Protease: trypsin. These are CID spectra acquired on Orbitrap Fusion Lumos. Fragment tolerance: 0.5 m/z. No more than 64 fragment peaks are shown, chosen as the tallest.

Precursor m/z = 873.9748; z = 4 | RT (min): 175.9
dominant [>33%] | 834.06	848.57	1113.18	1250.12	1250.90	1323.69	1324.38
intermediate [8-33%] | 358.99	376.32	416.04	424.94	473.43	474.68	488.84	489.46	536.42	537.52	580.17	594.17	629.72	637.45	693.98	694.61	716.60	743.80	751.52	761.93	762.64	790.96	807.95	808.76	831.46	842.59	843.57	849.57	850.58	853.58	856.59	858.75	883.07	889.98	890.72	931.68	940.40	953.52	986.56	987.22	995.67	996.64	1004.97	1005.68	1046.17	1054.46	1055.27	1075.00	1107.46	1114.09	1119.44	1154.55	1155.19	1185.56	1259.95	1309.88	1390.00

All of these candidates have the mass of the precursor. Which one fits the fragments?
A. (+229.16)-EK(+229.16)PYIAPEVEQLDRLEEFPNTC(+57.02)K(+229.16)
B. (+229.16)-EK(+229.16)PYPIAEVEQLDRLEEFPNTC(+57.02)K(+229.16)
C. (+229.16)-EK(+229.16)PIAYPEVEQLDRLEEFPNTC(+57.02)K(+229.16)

It's B: (+229.16)-EK(+229.16)PYPIAEVEQLDRLEEFPNTC(+57.02)K(+229.16). Matching the b and y ions to the spectrum gives 22 for A, 25 for B and 22 for C.

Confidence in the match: near certain
Interpreted peaks: y1 376.32, y2 536.42, y3 637.45, y4 751.52, y5 848.57, y5^2 424.94, y10^2 761.93, y13^2 940.40, y14^2 1004.97, y17^2 1154.55, b2 716.60, b4^2 488.84, b6^2 594.17, b7^2 629.72, b8^2 693.98, b16^2 1185.56, b17^2 1250.12, b18^2 1323.69, y5-17 831.46, y7-17 1107.46, b2^2 or b1 358.99, y6 or y14-18^2 995.67, y5+i 849.57